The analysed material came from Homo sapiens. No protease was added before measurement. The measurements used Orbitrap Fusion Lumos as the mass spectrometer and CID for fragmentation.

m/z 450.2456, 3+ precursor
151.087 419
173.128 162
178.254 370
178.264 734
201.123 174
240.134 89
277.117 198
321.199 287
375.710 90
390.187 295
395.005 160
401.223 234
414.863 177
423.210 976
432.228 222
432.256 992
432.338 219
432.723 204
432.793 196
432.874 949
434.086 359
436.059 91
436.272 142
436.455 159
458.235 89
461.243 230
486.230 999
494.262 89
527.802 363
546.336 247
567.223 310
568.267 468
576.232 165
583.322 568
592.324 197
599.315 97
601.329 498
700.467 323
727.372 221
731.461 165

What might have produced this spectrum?
1) REAELGAKAKEF - 99%

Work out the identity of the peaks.
494.262 y4, 375.710 y7^2, 432.256 y8^2, 486.230 b4, 599.315 b5, 727.372 b7, 527.802 b10^2, 592.324 b11^2, 277.117 y2-18, 583.322 b11-18^2, 458.235 a4

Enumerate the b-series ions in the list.
b4, b5, b7, b10 and b11.